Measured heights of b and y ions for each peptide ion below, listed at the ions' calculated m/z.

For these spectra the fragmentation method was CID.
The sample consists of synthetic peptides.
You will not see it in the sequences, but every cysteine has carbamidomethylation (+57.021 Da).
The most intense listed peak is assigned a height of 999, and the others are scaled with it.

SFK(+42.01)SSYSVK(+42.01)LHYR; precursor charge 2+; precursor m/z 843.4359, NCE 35
338.182 = 280 <y2>
371.674 = 20 <b6++>
405.213 = 180 <b3>
415.190 = 10 <b7++>
429.253 = 20 <y6++>
464.724 = 20 <b8++>
475.241 = 579 <y3>
492.245 = 50 <b4>
549.777 = 20 <b9++>
554.301 = 60 <y8++>
579.277 = 30 <b5>
588.325 = 709 <y4>
597.817 = 50 <y9++>
606.319 = 10 <b10++>
641.333 = 90 <y10++>
726.386 = 30 <y11++>
742.341 = 90 <b6>
756.380 = 20 <b12++>
758.431 = 999 <y5>
829.373 = 40 <b7>
857.499 = 320 <y6>
928.441 = 60 <b8>
944.531 = 779 <y7>
1098.547 = 90 <b9>
1107.595 = 579 <y8>
1194.627 = 490 <y9>
1211.631 = 80 <b10>
1281.659 = 420 <y10>
1348.690 = 290 <b11>
1511.753 = 170 <b12>

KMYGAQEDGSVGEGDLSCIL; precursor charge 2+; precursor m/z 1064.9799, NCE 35
405.217 = 70 <y3>
423.206 = 40 <b3>
480.228 = 30 <b4>
492.249 = 50 <y4>
534.227 = 20 <b10++>
551.265 = 100 <b5>
583.761 = 10 <b11++>
605.333 = 50 <y5>
679.323 = 110 <b6>
705.304 = 20 <b14++>
720.360 = 20 <y6>
762.817 = 40 <b15++>
777.381 = 100 <y7>
808.366 = 180 <b7>
819.359 = 70 <b16++>
862.875 = 90 <b17++>
906.424 = 100 <y8>
923.393 = 340 <b8>
942.891 = 290 <b18++>
963.445 = 799 <y9>
980.414 = 80 <b9>
999.433 = 599 <b19++>
1067.446 = 20 <b10>
1149.546 = 110 <y11>
1166.515 = 999 <b11>
1206.567 = 210 <y12>
1223.536 = 120 <b12>
1321.594 = 90 <y13>
1352.579 = 400 <b13>
1409.600 = 60 <b14>
1450.637 = 90 <y14>
1524.627 = 140 <b15>
1578.695 = 60 <y15>
1637.711 = 290 <b16>
1649.732 = 30 <y16>
1706.754 = 110 <y17>
1724.743 = 190 <b17>
1869.817 = 70 <y18>
1884.774 = 20 <b18>

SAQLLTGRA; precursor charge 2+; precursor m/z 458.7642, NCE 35
159.076 = 30 <b2>
246.156 = 50 <y2>
287.135 = 150 <b3>
303.178 = 589 <y3>
379.730 = 579 <y7++>
400.219 = 559 <b4>
404.225 = 849 <y4>
414.240 = 999 <b8++>
415.248 = 270 <y8++>
513.303 = 579 <b5>
517.309 = 539 <y5>
614.351 = 450 <b6>
630.393 = 350 <y6>
671.372 = 20 <b7>
758.452 = 80 <y7>
827.473 = 30 <b8>

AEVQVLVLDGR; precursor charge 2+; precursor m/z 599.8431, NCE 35
201.087 = 110 <b2>
232.140 = 200 <y2>
300.155 = 130 <b3>
347.167 = 490 <y3>
428.214 = 110 <b4>
450.269 = 50 <y8++>
460.251 = 779 <y4>
499.803 = 519 <y9++>
527.282 = 490 <b5>
559.320 = 669 <y5>
640.366 = 460 <b6>
672.404 = 999 <y6>
739.435 = 589 <b7>
771.472 = 450 <y7>
852.519 = 440 <b8>
899.531 = 310 <y8>
967.546 = 130 <b9>
998.599 = 160 <y9>
1024.567 = 20 <b10>

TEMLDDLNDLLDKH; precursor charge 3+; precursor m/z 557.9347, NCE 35
231.098 = 80 <b2>
362.138 = 20 <b3>
427.722 = 30 <y7++>
475.222 = 20 <b4>
484.264 = 30 <y8++>
512.283 = 30 <y4>
541.777 = 30 <y9++>
599.291 = 110 <y10++>
655.833 = 210 <y11++>
721.353 = 999 <y12++>
758.864 = 20 <b13++>
785.875 = 40 <y13++>
854.437 = 20 <y7>

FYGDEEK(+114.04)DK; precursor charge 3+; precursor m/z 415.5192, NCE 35
147.113 = 30 <y1>
252.642 = 30 <y3++>
262.140 = 190 <y2>
311.139 = 270 <b2>
317.164 = 20 <y4++>
368.160 = 20 <b3>
381.685 = 90 <y5++>
439.199 = 100 <y6++>
467.709 = 999 <y7++>
483.187 = 140 <b4>
492.209 = 80 <b7++>
504.278 = 250 <y3>
549.722 = 450 <b8++>
612.230 = 90 <b5>
633.320 = 50 <y4>
741.273 = 20 <b6>
762.363 = 20 <y5>

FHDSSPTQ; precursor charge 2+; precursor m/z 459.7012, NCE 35
147.076 = 333 <y1>
248.124 = 67 <y2>
285.135 = 67 <b2>
345.177 = 466 <y3>
386.167 = 67 <y7++>
432.209 = 67 <y4>
487.194 = 33 <b4>
574.226 = 433 <b5>
671.278 = 67 <b6>
772.326 = 999 <b7>

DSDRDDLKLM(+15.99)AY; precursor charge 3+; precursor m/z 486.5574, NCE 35
182.081 = 160 <y1>
203.066 = 10 <b2>
253.118 = 60 <y2>
352.628 = 10 <b6++>
377.712 = 40 <y6++>
400.154 = 20 <y3>
409.170 = 50 <b7++>
473.217 = 20 <b8++>
474.194 = 20 <b4>
513.238 = 20 <y4>
529.759 = 20 <b9++>
570.790 = 40 <y9++>
589.221 = 20 <b5>
603.277 = 280 <b10++>
628.303 = 130 <y10++>
638.796 = 999 <b11++>
641.333 = 50 <y5>
704.248 = 50 <b6>
817.332 = 120 <b7>

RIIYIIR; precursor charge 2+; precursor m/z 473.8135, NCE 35
175.119 = 679 <y1>
270.192 = 30 <b2>
288.203 = 50 <y2>
383.277 = 80 <b3>
386.758 = 10 <b6++>
395.763 = 20 <y6++>
401.287 = 80 <y3>
546.340 = 260 <b4>
564.350 = 190 <y4>
659.424 = 859 <b5>
677.434 = 460 <y5>
772.508 = 999 <b6>
790.519 = 549 <y6>

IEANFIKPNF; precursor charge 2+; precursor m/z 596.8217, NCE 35
243.134 = 430 <b2>
280.129 = 30 <y2>
314.171 = 170 <b3>
377.182 = 679 <y3>
383.218 = 30 <y6++>
428.214 = 110 <b4>
440.240 = 10 <y7++>
475.758 = 70 <y8++>
505.277 = 999 <y4>
514.282 = 160 <b9++>
540.280 = 80 <y9++>
575.282 = 410 <b5>
618.361 = 909 <y5>
688.366 = 480 <b6>
765.429 = 360 <y6>
816.461 = 340 <b7>
879.472 = 300 <y7>
950.509 = 879 <y8>
1027.557 = 50 <b9>
1079.552 = 50 <y9>

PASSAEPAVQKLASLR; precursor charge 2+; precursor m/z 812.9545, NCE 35
256.129 = 20 <b3>
343.161 = 20 <b4>
375.235 = 40 <y3>
414.198 = 20 <b5>
446.272 = 50 <y4>
541.838 = 90 <y10++>
543.241 = 160 <b6>
559.356 = 60 <y5>
606.359 = 10 <y11++>
640.294 = 10 <b7>
641.878 = 20 <y12++>
685.394 = 40 <y13++>
687.451 = 50 <y6>
711.331 = 30 <b8>
728.910 = 240 <y14++>
764.428 = 90 <y15++>
815.510 = 10 <y7>
914.578 = 40 <y8>
938.458 = 20 <b10>
985.615 = 30 <y9>
1066.553 = 30 <b11>
1082.668 = 999 <y10>
1179.637 = 30 <b12>
1211.711 = 170 <y11>
1250.674 = 30 <b13>
1282.748 = 40 <y12>
1369.780 = 20 <y13>
1450.790 = 20 <b15>
1456.812 = 10 <y14>